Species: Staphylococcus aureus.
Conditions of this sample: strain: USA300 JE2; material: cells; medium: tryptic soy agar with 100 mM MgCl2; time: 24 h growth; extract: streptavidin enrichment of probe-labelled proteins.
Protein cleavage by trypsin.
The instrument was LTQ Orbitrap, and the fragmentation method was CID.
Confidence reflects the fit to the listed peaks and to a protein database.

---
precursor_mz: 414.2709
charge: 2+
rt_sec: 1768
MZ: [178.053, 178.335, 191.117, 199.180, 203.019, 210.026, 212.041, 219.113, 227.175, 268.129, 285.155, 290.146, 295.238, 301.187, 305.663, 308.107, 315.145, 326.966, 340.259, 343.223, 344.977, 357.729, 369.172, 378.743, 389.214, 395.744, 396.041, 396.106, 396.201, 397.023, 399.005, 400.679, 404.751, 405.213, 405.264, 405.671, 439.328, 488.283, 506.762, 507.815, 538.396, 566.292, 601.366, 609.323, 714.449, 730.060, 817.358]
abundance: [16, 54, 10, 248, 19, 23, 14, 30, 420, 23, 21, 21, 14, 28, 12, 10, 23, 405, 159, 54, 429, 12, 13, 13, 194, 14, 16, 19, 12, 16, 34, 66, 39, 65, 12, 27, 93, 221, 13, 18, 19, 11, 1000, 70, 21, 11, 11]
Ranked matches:
1) ILLVVDR: 98%
Mods: none | Calculated mass: 826.5276 Da | Backbone bonds with an ion: 5 of 6 | Specificity: one end was not made by the enzyme | Order taken from the database: D6-R7
Labelled peaks: 601.366 is y5, 227.175 is b2, 199.180 is a2, 488.283 is y4, 389.214 is y3, 340.259 is b3, 439.328 is b4, 301.187 is y5^2+, 714.449 is y6, 290.146 is y2, 538.396 is b5, 405.264 is parent-H2O^2+, 357.729 is y6^2+